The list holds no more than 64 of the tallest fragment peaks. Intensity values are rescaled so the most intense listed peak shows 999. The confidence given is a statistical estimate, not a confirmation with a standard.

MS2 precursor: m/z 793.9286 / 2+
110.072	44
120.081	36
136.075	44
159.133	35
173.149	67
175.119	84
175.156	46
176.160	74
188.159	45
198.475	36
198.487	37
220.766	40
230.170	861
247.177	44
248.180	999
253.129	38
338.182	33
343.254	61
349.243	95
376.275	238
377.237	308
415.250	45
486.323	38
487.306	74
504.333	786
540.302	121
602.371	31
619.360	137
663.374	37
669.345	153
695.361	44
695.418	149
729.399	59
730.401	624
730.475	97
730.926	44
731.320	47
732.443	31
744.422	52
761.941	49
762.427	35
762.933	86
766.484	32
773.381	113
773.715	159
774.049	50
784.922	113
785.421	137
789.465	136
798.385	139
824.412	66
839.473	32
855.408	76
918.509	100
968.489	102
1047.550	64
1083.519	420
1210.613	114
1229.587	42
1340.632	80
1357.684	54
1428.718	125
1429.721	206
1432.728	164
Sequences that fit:
- [+229.1629]-FYEEGIDQK[+229.1629] (confidence 0.99)
Modified residues: a TMT 6/10/11-plex tag on the N-terminus and a TMT 6/10/11-plex tag on K9 | Molecular formula: C67[13C]8H113N13[15N]2O22 | Backbone bonds with an ion: 8 of 8 | Species: Oceanidesulfovibrio marinus | Precursor neutral mass: 1585.843 Da | Order taken from the database: none
Fragment matches: y1 at 376.275; y2 at 504.333; y3 at 619.360; y4 at 732.443; y5 at 789.465; y6 at 918.509; y7 at 1047.550; y8 at 1210.613; b1 at 377.237; b2 at 540.302; b3 at 669.345; b4 at 798.385; b5 at 855.408; b6 at 968.489; b7 at 1083.519; y2-H2O at 486.323; y2-NH3 at 487.306; a1 at 349.243; precursor-H2O 2+ at 784.922; F immonium at 120.081; Y immonium at 136.075; intact tag at 230.170; precursor-H2O 2+ M+1 at 785.421

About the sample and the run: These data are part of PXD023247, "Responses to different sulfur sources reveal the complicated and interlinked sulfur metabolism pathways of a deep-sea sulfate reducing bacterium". Species sampled: Oceanidesulfovibrio marinus. The digestion used trypsin. These are HCD spectra acquired on Q Exactive Plus.